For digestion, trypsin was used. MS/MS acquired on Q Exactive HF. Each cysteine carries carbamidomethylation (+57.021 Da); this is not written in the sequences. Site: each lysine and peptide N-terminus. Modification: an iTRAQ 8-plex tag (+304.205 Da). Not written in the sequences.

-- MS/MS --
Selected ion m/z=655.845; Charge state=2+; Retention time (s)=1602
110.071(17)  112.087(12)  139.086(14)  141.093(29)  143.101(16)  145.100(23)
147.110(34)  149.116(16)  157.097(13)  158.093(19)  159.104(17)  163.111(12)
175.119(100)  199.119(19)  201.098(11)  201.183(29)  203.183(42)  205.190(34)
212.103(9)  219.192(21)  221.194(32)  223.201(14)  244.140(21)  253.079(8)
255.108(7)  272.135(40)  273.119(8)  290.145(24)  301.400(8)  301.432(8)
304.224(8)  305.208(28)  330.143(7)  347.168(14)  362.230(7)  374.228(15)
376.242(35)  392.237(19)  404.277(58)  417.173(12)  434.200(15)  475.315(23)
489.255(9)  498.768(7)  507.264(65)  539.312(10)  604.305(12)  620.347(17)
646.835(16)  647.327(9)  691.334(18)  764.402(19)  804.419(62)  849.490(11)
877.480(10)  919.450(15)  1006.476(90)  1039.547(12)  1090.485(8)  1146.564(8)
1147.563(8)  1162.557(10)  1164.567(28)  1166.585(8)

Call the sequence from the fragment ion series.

A precursor at m/z 655.845 with charge 2+ means a neutral mass of 1309.675 Da.

y series (read from the C-terminus; start 19.018, water plus a proton):
y1 175.119: +156.101 = R
y2 290.145: +115.026 = a mass that would fit D
y3 347.168: +57.023 = G
y4 434.200: +87.032 = S
y6 604.305: +170.105 = a gap, perhaps A + V, or G + L/I
y7 691.334: +87.029 = S
y8 804.419: +113.085 = L/I
y9 919.450: +115.031 = D
Last y ion to MH+: 391.23 = S with the terminal +304.21

b series (read from the N-terminus; start 1.007, a proton):
b2 507.264: +506.257 = a gap, perhaps D + S, after taking off the terminal +304.21
b3 620.347: +113.083 = L/I
b5 764.402: +144.055 = a gap, perhaps G + S
b6 877.480: +113.078 = L/I

The complement of y 604.305 lies 57.02 from b 764.402: G

That gives SDLSGLSG(115.026 Da)R; these steps do not settle the rest. L is written for L/I.

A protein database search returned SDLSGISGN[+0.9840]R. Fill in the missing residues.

N[+0.9840] accounts for the 115.026 gap (calc. 115.027).
Total: 1309.678 Da calculated, 1309.675 Da from the precursor.

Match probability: 0.99
Peak identities: y1 = 175.119 | b2 = 507.264 | y8 = 804.419 | y2-H2O = 272.135 | y2 = 290.145 | b5 = 764.402 | y1-NH3 = 158.093 | y7 = 691.334 | b3 = 620.347 | parent-H2O++ = 646.835 | y9 = 919.450 | y4 = 434.200 | y3 = 347.168 | y6 = 604.305 | y4-NH3 = 417.173 | immonium R-NH3 = 112.087 | a6 = 849.490 | b6 = 877.480 | b2-H2O = 489.255 | parent-NH3++ = 647.327 | y2-NH3 = 273.119 | y3-NH3 = 330.143